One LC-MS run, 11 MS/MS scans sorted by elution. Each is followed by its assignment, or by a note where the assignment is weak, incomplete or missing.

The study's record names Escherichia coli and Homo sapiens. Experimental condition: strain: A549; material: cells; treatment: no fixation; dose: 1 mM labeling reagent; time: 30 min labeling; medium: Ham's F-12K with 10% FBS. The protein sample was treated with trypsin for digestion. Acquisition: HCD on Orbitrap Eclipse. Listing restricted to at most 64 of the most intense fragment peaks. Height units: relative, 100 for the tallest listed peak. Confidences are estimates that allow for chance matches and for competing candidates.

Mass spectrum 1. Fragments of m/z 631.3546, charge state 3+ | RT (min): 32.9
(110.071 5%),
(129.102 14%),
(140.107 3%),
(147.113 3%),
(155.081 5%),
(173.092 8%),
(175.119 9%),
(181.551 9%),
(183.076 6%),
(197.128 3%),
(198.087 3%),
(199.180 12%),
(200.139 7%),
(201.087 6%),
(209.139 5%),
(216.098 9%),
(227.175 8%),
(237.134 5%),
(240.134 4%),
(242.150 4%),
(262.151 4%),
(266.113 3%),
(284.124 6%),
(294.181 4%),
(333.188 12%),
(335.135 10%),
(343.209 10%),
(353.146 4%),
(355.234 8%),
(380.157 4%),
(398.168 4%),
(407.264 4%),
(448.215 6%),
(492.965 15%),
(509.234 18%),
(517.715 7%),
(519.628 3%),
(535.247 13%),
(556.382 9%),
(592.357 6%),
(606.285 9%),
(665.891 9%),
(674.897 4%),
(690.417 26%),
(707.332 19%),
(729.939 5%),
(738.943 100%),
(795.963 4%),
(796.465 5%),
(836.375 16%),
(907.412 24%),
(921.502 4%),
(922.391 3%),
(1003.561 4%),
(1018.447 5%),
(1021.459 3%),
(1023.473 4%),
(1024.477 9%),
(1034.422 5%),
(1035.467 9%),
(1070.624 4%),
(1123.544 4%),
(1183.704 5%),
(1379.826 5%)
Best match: EATNPPVIQEEKPK[+56.0262]KK
Match confidence: 50%
Lower-ranked matches: EATNPPVIQEEKPKK[+56.0262]K (prob. 40%)
Same sequence; the site is what is uncertain.
Fragment matches for the first candidate: 129.10 is y1-H2O; 147.11 is y1; 173.09 is a2; 183.08 is b2-H2O; 201.09 is b2; 284.12 is b3-H2O; 294.18 is internal PPV; 398.17 is b4-H2O; 407.26 is y6++; 556.38 is y4; 592.36 is y9++; 690.42 is y11++; 729.94 is y12-H2O++; 738.94 is y12++; 795.96 is y13++; 796.47 is y13++ isotope; 1070.62 is y8; 1183.70 is y9; 1379.83 is y11

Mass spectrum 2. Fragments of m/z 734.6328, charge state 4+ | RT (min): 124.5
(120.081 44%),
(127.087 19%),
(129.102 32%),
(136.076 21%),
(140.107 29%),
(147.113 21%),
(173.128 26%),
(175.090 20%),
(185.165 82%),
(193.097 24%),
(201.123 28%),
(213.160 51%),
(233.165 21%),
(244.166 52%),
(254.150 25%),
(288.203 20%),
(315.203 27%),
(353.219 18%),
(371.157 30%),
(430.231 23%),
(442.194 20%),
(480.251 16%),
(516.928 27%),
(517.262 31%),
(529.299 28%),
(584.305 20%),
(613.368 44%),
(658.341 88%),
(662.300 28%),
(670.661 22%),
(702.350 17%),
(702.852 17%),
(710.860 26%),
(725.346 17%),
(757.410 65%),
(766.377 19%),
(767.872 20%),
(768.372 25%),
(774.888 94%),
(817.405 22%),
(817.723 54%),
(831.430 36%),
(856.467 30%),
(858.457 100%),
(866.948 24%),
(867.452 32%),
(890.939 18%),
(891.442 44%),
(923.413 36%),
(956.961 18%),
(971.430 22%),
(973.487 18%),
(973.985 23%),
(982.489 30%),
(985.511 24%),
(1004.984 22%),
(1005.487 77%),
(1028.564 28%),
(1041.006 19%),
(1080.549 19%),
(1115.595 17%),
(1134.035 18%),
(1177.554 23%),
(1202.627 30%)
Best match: KNHEEEVK[+58.0055]GLQAQIASSGLTVEVDAPK
Match confidence: 20%
Lower-ranked matches: K[+58.0055]NHEEEVKGLQAQIASSGLTVEVDAPK (prob. 15%)
Same sequence; the site is what is uncertain.
Fragment matches for the first candidate: 129.10 is y1-H2O; 147.11 is y1; 244.17 is y2; 315.20 is y3; 430.23 is y4; 517.26 is b13+++; 529.30 is y5; 658.34 is y6; 702.35 is b12-H2O++; 702.85 is b12-H2O++ isotope; 757.41 is y7; 766.38 is b13-H2O++; 858.46 is y8; 867.45 is b15++; 973.99 is b18-H2O++; 1028.56 is y10; 1115.60 is y11; 1202.63 is y12

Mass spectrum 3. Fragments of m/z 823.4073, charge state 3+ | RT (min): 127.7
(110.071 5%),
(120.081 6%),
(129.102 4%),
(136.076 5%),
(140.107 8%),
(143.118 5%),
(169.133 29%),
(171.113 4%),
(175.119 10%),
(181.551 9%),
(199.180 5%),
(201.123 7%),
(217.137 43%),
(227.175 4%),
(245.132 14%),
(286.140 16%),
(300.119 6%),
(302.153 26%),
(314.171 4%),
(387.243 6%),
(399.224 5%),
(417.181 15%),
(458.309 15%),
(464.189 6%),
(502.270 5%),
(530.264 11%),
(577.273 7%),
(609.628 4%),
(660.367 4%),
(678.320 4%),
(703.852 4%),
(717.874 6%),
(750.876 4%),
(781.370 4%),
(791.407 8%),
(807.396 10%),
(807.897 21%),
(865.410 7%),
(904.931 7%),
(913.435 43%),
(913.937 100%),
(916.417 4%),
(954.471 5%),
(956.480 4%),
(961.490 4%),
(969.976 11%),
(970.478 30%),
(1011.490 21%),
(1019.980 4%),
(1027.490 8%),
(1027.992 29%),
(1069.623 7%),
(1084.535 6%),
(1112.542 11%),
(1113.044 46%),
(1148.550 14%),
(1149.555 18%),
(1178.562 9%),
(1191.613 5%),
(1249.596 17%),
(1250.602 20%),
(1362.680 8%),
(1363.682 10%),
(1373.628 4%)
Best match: IMGLDLPDGGHLTHGYMSDVK[+56.0262]R
Match confidence: 85%
Fragment matches: 110.07 is Imm-H; 136.08 is Imm-Y; 175.12 is y1; 217.14 is a2; 245.13 is b2; 286.14 is internal GLD; 302.15 is b3; 399.22 is internal DVK[+56.0262]; 417.18 is internal MGLD; 458.31 is y3; 464.19 is internal PDGGH; 502.27 is a5; 530.26 is b5; 577.27 is internal PDGGHL; 660.37 is y5; 791.41 is y6; 807.40 is y14++; 904.93 is b17++; 913.44 is y16++; 954.47 is y7; 969.98 is y17++; 1011.49 is y8; 1027.49 is y18++; 1112.54 is y20++; 1148.55 is y9; 1149.56 is y9 isotope; 1249.60 is y10; 1250.60 is y10 isotope; 1362.68 is y11; 1363.68 is y11 isotope

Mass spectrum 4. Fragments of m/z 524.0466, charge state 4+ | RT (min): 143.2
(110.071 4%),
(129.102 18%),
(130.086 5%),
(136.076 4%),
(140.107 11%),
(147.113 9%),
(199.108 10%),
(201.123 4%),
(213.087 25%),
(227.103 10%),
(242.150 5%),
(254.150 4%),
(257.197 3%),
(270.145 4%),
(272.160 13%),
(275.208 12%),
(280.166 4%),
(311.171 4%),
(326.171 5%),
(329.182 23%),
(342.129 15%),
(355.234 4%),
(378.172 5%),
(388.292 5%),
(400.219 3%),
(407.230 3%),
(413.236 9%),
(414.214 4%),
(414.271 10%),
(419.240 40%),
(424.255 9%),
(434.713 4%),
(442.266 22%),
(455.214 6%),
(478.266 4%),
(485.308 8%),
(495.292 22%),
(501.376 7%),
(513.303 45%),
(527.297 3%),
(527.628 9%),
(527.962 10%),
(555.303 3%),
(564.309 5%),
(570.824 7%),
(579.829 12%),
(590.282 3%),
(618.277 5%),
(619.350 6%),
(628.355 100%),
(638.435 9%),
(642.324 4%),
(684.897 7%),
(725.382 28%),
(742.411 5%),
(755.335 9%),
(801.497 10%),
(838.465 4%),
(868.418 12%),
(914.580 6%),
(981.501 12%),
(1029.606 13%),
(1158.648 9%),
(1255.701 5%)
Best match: SK[+56.0262]GLAPDLPEDLYHLIKK
Match confidence: 75%
Fragment matches: 110.07 is Imm-H; 129.10 is y1-H2O; 130.09 is y1-NH3; 136.08 is Imm-Y; 147.11 is y1; 199.11 is internal PE-CO; 213.09 is internal PD; 227.10 is internal PE; 242.15 is internal K[+56.0262]G; 254.15 is b2-H2O; 257.20 is y2-H2O; 272.16 is b2; 275.21 is y2; 311.17 is b3-H2O; 326.17 is internal PDL; 329.18 is b3; 342.13 is internal PED; 355.23 is internal K[+56.0262]GL; 388.29 is y3; 414.21 is internal LYH; 414.27 is a4; 419.24 is y10+++; 424.26 is b4-H2O; 442.27 is b4; 455.21 is internal DLPE; 485.31 is a5; 495.29 is b5-H2O; 501.38 is y4; 513.30 is b5; 527.30 is internal LYHL; 527.63 is y13+++; 527.96 is y13+++ isotope; 570.82 is y9-H2O++; 579.83 is y9++; 618.28 is internal PEDLY; 619.35 is y10-H2O++; 628.36 is y10++; 638.44 is y5; 684.90 is y11++; 725.38 is b7; 742.41 is y12++; 755.34 is internal PEDLYH; 801.50 is y6; 838.47 is b8; 914.58 is y7; 1029.61 is y8; 1158.65 is y9; 1255.70 is y10

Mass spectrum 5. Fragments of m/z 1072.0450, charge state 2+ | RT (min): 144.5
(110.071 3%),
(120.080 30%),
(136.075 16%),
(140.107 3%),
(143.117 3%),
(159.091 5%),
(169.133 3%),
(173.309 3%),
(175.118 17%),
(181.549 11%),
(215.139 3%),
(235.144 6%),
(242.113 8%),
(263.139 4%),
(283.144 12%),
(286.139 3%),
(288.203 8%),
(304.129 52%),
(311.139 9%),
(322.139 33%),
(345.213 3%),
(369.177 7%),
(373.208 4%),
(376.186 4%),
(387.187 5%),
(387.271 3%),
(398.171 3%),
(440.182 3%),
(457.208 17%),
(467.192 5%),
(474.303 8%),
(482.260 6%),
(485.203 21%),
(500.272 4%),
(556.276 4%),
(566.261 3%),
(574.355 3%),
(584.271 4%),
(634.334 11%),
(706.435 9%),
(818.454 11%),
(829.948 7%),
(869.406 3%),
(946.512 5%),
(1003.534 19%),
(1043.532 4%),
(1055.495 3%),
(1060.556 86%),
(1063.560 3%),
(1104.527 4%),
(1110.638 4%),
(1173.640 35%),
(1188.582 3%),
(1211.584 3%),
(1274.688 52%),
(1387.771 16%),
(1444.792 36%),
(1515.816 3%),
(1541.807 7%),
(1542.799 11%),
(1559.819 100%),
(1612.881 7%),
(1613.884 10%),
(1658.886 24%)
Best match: SSFYVN[+0.9840]GLTLGGQK[+56.0262]C[+57.0215]SVIR
Match confidence: 90%
Fragment matches: 120.08 is Imm-F; 136.08 is Imm-Y; 175.12 is y1; 215.14 is internal LT; 235.14 is internal YV-CO; 263.14 is internal YV; 283.14 is internal FY-CO; 286.14 is internal N[+0.9840]GL; 288.20 is y2; 304.13 is b3-H2O; 311.14 is internal FY; 322.14 is b3; 387.19 is internal N[+0.9840]GLT; 387.27 is y3; 398.17 is internal SFY; 457.21 is a4; 467.19 is b4-H2O; 474.30 is y4; 485.20 is b4; 556.28 is a5; 566.26 is b5-H2O; 584.27 is b5; 634.33 is y5; 818.45 is y6; 829.95 is y15++; 869.41 is b8; 946.51 is y7; 1003.53 is y8; 1043.53 is y9-NH3; 1060.56 is y9; 1173.64 is y10; 1274.69 is y11; 1387.77 is y12; 1444.79 is y13; 1541.81 is y14-H2O; 1542.80 is y14-NH3; 1559.82 is y14; 1658.89 is y15

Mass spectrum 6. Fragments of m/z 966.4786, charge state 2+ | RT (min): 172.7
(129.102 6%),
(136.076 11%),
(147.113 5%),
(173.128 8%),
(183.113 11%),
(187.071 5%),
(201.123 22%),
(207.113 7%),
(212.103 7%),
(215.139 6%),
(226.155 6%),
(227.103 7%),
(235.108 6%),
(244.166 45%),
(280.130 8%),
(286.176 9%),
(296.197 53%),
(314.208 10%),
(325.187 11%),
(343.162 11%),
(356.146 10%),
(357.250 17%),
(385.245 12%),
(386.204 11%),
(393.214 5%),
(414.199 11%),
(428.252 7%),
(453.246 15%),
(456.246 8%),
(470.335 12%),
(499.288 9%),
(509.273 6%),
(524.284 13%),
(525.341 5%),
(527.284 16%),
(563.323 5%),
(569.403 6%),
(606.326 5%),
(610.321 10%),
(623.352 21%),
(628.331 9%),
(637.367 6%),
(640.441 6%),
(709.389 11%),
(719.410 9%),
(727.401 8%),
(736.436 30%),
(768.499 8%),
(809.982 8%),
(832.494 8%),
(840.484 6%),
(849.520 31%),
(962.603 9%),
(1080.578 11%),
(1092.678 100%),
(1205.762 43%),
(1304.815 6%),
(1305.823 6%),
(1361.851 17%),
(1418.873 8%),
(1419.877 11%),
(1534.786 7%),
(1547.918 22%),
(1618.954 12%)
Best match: SFYPEEVSSMVLTK[+56.0262]MK
Match confidence: 30%
Fragment matches: 129.10 is y1-H2O; 136.08 is Imm-Y; 147.11 is y1; 207.11 is a2; 235.11 is b2; 563.32 is y4; 1080.58 is y9; 1534.79 is y13

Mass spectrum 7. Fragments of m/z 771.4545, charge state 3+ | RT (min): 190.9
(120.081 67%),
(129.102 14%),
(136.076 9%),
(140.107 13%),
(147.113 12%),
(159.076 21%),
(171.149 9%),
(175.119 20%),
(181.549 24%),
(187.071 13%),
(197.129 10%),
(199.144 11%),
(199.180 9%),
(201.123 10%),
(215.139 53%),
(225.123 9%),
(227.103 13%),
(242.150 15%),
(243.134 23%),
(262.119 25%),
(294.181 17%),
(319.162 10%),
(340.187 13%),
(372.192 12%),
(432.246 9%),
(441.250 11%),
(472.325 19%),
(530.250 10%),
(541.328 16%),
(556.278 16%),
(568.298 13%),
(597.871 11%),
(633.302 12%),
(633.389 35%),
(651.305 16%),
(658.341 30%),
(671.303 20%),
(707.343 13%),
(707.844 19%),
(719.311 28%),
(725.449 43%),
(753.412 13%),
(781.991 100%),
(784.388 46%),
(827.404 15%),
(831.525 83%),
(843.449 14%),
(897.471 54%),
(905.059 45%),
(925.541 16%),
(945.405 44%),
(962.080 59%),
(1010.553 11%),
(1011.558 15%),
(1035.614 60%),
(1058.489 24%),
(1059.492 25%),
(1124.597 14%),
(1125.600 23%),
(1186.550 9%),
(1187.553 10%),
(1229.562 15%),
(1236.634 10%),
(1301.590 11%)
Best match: EIFNFVLK[+56.0262]AIRPQIDLK[+56.0262]R
Match confidence: 90%
Fragment matches: 120.08 is Imm-F; 175.12 is y1; 215.14 is a2; 225.12 is b2-H2O; 242.15 is internal QI; 243.13 is b2; 262.12 is internal FN; 294.18 is y4++; 372.19 is b3-H2O; 472.33 is y3; 541.33 is y8++; 597.87 is y9++; 633.30 is b5-H2O; 633.39 is y10++; 725.45 is y11++; 781.99 is y12++; 831.53 is y13++; 905.06 is y14++; 925.54 is y7; 962.08 is y15++; 1035.61 is y16++

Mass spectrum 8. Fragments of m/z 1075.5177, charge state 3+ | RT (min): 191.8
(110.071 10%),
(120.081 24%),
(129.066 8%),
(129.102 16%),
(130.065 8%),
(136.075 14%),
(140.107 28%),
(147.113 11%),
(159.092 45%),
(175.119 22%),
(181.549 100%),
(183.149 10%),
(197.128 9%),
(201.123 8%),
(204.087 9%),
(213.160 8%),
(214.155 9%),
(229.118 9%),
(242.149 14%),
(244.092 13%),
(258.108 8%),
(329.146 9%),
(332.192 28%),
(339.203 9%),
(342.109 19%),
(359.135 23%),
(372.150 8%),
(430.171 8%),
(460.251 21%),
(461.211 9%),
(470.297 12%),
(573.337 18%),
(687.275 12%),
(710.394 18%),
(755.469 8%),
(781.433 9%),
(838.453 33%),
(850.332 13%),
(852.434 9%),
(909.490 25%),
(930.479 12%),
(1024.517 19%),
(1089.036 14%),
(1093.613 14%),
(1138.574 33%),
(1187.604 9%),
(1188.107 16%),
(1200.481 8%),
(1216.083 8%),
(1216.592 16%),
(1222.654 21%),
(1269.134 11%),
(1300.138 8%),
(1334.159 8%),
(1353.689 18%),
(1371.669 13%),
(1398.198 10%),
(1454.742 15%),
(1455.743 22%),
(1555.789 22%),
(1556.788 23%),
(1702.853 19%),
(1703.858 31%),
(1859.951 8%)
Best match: WGDAGAEYVVESTGVFTTMEK[+57.0215]AGAHLQGGAK
Match confidence: 55%
Lower-ranked matches: WGDAGAEYVVESTGVFTTM[+57.0215]EKAGAHLQGGAK (prob. 10%); WGDAGAEYVVESTGVFTTME[+57.0215]KAGAHLQGGAK (prob. 5%)
Same sequence; the site is what is uncertain.
Fragment matches for the first candidate: 110.07 is Imm-H; 120.08 is Imm-F; 129.07 is internal AG; 129.10 is y1-H2O; 136.08 is Imm-Y; 147.11 is y1; 159.09 is Imm-W; 201.12 is y2-NH3; 214.16 is internal LQ-CO; 229.12 is internal VE; 242.15 is internal LQ; 244.09 is internal GDA; 258.11 is internal GAE; 329.15 is internal AGAE; 332.19 is y4; 359.14 is b3; 430.17 is b4; 460.25 is y5; 573.34 is y6; 687.28 is b7; 710.39 is y7; 781.43 is y8; 838.45 is y9; 850.33 is b8; 852.43 is y16++; 909.49 is y10; 930.48 is y18++; 1024.52 is y20++; 1089.04 is y21++; 1138.57 is y22++; 1188.11 is y23++; 1334.16 is y25++; 1398.20 is y27++; 1455.74 is y14; 1556.79 is y15; 1703.86 is y16; 1859.95 is y18

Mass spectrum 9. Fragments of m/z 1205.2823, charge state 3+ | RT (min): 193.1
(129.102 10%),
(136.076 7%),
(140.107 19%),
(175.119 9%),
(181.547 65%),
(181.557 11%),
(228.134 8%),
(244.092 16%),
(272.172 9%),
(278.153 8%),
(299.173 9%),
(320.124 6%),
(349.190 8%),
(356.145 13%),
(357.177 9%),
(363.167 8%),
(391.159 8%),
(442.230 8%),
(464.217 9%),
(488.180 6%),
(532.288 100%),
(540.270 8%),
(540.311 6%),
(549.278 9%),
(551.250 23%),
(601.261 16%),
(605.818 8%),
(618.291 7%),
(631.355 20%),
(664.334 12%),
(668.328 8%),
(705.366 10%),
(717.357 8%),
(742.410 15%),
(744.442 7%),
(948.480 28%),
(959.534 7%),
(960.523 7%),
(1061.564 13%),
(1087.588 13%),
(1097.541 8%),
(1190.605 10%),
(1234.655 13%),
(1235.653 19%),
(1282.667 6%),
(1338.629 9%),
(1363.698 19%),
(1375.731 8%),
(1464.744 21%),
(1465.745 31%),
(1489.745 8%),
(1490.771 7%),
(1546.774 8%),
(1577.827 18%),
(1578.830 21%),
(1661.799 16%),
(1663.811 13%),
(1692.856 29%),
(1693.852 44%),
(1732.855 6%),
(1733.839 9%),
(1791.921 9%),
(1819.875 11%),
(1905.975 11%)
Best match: QSKPVTTPEEIAQVATISAN[+0.9840]GDK[+56.0262]EIGNIISDAMK selected as M+1
Match confidence: 40%
Fragment matches: 129.10 is y1-H2O; 244.09 is internal AN[+0.9840]G; 278.15 is y2; 299.17 is internal AQV; 349.19 is y3; 356.15 is internal PEE; 357.18 is internal GDK[+56.0262]; 442.23 is internal EIAQ; 464.22 is y4; 540.27 is b10-H2O++; 540.31 is b5; 549.28 is b10++; 551.25 is y5; 605.82 is b11++; 664.33 is y6; 668.33 is internal PEEIAQ; 705.37 is b13++; 742.41 is b7; 948.48 is y9; 1061.56 is y10; 1097.54 is b10; 1190.61 is y11; 1489.75 is y13; 1490.77 is b14-H2O; 1546.77 is y14; 1661.80 is y15; 1732.86 is y16; 1819.88 is y17

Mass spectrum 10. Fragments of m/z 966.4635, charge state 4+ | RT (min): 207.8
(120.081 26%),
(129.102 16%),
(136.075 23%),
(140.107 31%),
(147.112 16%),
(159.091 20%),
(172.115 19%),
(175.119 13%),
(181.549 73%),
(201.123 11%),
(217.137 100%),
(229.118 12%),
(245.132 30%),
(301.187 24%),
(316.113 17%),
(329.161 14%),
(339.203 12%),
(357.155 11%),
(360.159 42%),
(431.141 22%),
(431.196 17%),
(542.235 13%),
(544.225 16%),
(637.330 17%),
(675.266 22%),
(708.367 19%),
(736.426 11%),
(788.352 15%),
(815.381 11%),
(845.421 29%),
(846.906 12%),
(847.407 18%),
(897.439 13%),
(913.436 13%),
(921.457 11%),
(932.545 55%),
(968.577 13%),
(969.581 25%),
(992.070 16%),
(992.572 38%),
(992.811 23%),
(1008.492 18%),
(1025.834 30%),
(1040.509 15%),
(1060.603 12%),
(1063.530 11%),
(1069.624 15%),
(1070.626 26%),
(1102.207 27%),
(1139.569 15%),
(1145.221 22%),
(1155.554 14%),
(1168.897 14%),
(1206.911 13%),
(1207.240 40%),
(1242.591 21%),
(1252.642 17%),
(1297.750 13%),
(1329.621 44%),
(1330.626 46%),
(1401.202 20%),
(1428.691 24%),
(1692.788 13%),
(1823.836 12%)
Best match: MLDAEDIVNTARPDEK[+57.0215]AIMTYVSSFYHAFSGAQK
Match confidence: 55%
Lower-ranked matches: MLDAEDIVNTARPD[+57.0215]EKAIMTYVSSFYHAFSGAQK (prob. 10%); MLDAEDIVNTARPDE[+57.0215]KAIMTYVSSFYHAFSGAQK (prob. 5%)
Same sequence; the site is what is uncertain.
Fragment matches for the first candidate: 120.08 is Imm-F; 129.10 is y1-H2O; 136.08 is Imm-Y; 147.11 is y1; 201.12 is internal LD-CO; 217.14 is a2; 229.12 is internal LD; 245.13 is b2; 316.11 is internal DAE; 360.16 is b3; 431.14 is internal DAED; 431.20 is b4; 637.33 is y6; 675.27 is b6; 708.37 is y7; 788.35 is b7; 845.42 is y8; 846.91 is y15++; 847.41 is y15++ isotope; 897.44 is y23+++; 992.81 is y26+++; 1008.49 is y9; 1025.83 is y27+++; 1063.53 is y28+++; 1155.55 is y10; 1206.91 is y32+++; 1207.24 is y32+++ isotope; 1242.59 is y11; 1428.69 is y13; 1692.79 is y15; 1823.84 is y16

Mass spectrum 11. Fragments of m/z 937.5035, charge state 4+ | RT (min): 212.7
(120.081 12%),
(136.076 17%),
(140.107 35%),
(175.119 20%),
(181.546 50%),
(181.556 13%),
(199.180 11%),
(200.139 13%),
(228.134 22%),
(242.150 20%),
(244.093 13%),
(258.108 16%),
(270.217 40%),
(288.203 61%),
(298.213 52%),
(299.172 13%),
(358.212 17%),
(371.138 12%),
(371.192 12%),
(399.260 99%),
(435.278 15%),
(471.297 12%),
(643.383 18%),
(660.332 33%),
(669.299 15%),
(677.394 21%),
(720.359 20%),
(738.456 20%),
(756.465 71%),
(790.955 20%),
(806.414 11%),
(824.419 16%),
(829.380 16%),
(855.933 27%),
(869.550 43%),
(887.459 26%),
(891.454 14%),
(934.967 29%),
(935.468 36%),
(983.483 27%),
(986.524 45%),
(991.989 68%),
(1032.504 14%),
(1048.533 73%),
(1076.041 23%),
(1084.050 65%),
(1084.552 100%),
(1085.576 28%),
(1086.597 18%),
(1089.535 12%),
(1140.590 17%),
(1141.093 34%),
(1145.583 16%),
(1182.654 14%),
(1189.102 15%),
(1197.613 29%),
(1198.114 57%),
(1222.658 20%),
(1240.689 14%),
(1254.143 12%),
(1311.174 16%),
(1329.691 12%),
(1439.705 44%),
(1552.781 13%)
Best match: K[+56.0262]LTPFIIQENLNLALNSASAIGC[+57.0215]HVVNIGAEDLR
Match confidence: 85%
Fragment matches: 120.08 is Imm-F; 175.12 is y1; 200.14 is internal NL-CO; 228.13 is internal NL; 242.15 is internal IQ; 244.09 is internal EN; 258.11 is internal QE; 270.22 is a2; 288.20 is y2; 298.21 is b2; 299.17 is internal NLA; 358.21 is internal PFI; 371.19 is internal IQE; 399.26 is b3; 435.28 is b7++; 471.30 is internal PFII; 643.38 is b5; 660.33 is y6; 677.39 is b11++; 720.36 is y13++; 738.46 is b6-H2O; 756.47 is b6; 790.96 is b13++; 855.93 is y16++; 869.55 is b7; 887.46 is y8; 891.45 is y17++; 934.97 is y18++; 935.47 is y18++ isotope; 983.48 is y19-NH3++; 986.52 is y9; 991.99 is y19++; 1048.53 is y20++; 1084.05 is y21++; 1084.55 is y21++ isotope; 1140.59 is y22++; 1141.09 is y22++ isotope; 1189.10 is y23-NH3++; 1197.61 is y23++; 1198.11 is y23++ isotope; 1222.66 is y11; 1240.69 is b10; 1254.14 is y24++; 1311.17 is y25++; 1439.71 is y13; 1552.78 is y14